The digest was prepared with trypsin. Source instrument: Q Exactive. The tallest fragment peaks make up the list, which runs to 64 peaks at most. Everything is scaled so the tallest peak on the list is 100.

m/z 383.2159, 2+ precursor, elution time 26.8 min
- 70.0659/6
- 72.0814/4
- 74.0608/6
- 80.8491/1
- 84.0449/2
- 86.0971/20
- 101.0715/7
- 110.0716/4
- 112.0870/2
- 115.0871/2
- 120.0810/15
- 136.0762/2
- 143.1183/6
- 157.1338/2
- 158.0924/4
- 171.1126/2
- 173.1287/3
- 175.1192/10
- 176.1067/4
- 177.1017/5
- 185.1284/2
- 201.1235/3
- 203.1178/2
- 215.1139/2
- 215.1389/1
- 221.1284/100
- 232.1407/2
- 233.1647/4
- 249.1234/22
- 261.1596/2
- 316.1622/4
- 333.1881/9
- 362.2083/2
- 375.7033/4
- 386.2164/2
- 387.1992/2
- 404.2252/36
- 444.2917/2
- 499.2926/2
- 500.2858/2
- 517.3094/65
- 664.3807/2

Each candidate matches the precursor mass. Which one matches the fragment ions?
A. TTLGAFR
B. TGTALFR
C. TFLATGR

Choice C, TFLATGR.

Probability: 99%
What each peak is: {"74.0608": "a1", "86.0971": "imm(L/I)", "112.0870": "imm(R-NH3)", "120.0810": "imm(F)", "157.1338": "internal LA-CO", "158.0924": "y1-NH3", "175.1192": "y1", "185.1284": "internal LA", "215.1139": "y2-NH3", "221.1284": "a2", "232.1407": "y2", "233.1647": "internal FL-CO", "249.1234": "b2", "261.1596": "internal FL", "316.1622": "y3-NH3", "333.1881": "y3", "362.2083": "b3", "386.2164": "y4-H2O", "387.1992": "y4-NH3", "404.2252": "y4", "500.2858": "y5-NH3", "517.3094": "y5", "664.3807": "y6"}